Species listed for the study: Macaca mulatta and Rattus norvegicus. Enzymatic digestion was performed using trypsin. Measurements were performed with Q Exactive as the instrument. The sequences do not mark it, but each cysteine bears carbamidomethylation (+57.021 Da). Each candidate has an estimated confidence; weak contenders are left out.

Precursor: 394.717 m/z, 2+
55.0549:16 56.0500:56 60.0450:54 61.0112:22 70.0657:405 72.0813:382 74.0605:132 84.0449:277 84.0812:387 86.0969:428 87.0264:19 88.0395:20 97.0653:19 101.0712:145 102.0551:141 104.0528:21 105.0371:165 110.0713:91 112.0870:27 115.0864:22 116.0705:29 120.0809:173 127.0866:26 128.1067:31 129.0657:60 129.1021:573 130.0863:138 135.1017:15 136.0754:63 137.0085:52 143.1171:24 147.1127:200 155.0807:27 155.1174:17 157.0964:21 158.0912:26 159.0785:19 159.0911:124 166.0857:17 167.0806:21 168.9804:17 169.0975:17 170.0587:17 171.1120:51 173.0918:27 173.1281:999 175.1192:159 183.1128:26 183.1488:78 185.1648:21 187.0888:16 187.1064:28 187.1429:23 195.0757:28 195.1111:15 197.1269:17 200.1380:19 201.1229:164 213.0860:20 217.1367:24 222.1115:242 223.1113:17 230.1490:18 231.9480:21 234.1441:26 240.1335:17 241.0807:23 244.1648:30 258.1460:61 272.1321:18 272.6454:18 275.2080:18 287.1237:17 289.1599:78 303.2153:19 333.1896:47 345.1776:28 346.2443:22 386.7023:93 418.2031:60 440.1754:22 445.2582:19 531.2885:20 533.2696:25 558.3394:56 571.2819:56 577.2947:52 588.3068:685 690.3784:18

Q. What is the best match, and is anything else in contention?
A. TVGLENR - 98%

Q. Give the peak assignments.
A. imm(V) at 72.0813, a1 at 74.0605, imm(E-H2O) at 84.0449, imm(L/I) at 86.0969, imm(E) at 102.0551, imm(R-NH3) at 112.0870, internal VG-CO at 129.1021, internal GL-CO at 143.1171, internal VG at 157.0964, y1-NH3 at 158.0912, internal GL at 171.1120, a2 at 173.1281, y1 at 175.1192, b2-H2O at 183.1128, b2 at 201.1229, a3 at 230.1490, b3-H2O at 240.1335, b3 at 258.1460, y2-NH3 at 272.1321, y2 at 289.1599, y3 at 418.2031, y4 at 531.2885, y5-NH3 at 571.2819, y5 at 588.3068

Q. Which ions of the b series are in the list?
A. b2 and b3.